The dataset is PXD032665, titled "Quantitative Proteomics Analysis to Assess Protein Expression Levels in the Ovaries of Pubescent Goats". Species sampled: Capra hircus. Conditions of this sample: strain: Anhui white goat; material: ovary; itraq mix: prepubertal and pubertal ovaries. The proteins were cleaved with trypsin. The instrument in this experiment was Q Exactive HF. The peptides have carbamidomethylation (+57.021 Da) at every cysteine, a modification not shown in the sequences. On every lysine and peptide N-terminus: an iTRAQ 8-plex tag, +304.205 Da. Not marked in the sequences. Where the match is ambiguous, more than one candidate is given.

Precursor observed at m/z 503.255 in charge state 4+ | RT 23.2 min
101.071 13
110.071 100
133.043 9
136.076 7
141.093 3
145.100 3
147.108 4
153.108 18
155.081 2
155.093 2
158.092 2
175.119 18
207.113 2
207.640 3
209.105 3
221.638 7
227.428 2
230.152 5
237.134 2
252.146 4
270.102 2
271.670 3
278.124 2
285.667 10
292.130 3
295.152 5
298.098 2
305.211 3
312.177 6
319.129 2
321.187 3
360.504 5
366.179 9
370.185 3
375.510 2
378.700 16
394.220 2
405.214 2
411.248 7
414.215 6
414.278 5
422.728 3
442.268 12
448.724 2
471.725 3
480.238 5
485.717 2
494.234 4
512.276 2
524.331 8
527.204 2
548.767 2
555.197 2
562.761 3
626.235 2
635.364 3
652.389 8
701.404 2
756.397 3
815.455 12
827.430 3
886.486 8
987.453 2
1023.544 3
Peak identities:
mz,ion
175.119,y1 +R
312.177,y2 +H
411.248,y3 +V
524.331,y4 +I
652.389,y5 +Q
815.455,y6 +Y
886.486,y7 +A
1023.544,y8 +H
512.276,y8^2+
442.268,b1 +H
221.638,b1^2+
285.667,b2^2+ +Q
321.187,b3^2+ +A
756.397,b4 +D
378.700,b4^2+
827.430,b5 +A
414.215,b5^2+
987.453,b6 +C
494.234,b6^2+
562.761,b7^2+ +H
375.510,b7^3+
158.092,y1-NH3
295.152,y2-NH3
394.220,y3-NH3
635.364,y5-NH3
370.185,b4-NH3^2+
405.214,b5-H2O^2+
485.717,b6-NH3^2+
414.278,a1
209.105,int(HA)
237.134,int(VH)
270.102,int(CH-CO)
292.130,int(YQ)
298.098,int(CH)
101.071,Imm-Q
110.071,Imm-H
133.043,Imm-C(cam)
136.076,Imm-Y
305.211,intact tag
Top candidate: HQADACHAYQIVHR - 0.99
Chemical formula: C79[13C]7H132N29[15N]O24S
Bonds covered: 13 of 13
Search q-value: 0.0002
Measured neutral mass: 2008.991 Da
Order taken from the database: none